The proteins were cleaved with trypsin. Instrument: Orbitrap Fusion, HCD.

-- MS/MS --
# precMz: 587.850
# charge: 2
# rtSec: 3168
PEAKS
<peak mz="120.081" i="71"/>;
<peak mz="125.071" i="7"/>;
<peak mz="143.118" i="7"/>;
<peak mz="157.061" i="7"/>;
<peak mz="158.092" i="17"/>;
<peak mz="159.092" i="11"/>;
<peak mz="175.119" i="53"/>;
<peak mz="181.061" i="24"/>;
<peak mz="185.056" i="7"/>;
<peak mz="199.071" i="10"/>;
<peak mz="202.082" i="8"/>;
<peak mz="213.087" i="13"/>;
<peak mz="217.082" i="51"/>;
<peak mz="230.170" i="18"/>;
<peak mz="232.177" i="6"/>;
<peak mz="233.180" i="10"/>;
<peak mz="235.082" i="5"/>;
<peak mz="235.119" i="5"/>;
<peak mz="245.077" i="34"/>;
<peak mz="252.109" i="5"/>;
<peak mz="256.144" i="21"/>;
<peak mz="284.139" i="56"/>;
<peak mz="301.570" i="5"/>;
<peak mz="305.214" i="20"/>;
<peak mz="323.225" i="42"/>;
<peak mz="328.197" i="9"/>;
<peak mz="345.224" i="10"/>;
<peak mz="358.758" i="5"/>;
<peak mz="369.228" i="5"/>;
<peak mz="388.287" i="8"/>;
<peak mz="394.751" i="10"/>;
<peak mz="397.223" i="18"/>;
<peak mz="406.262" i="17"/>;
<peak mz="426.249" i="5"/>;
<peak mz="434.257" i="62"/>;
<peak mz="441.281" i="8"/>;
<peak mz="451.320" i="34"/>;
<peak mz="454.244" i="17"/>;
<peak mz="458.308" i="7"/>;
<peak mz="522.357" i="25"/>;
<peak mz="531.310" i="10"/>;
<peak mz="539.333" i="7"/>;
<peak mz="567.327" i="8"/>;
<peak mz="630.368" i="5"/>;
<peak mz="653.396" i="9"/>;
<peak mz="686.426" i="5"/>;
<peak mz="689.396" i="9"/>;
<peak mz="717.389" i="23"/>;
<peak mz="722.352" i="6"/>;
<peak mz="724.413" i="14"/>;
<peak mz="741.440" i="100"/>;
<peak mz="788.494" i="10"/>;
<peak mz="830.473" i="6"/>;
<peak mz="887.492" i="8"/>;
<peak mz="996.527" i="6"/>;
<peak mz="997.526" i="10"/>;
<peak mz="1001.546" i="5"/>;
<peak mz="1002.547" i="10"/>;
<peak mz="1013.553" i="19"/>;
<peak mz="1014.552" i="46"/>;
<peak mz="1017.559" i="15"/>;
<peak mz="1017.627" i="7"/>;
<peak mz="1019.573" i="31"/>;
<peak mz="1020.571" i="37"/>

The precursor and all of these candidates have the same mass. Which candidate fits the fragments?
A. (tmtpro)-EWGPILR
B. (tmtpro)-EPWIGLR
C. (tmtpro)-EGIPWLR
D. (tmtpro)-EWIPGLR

B: (tmtpro)-EPWIGLR.

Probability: 98%
Peak assignments:
y1-NH3: 158.09
Imm-W: 159.09
y1: 175.12
whole tag: 305.21
y3-NH3: 328.20
y3: 345.22
internal PWI: 397.22
a1: 406.26
b1: 434.26
y4-NH3: 441.28
internal PWIG: 454.24
y4: 458.31
b2: 531.31
internal PWIGL: 567.33
a3: 689.40
b3: 717.39
y6-NH3: 724.41
y6: 741.44
b4: 830.47
b5: 887.49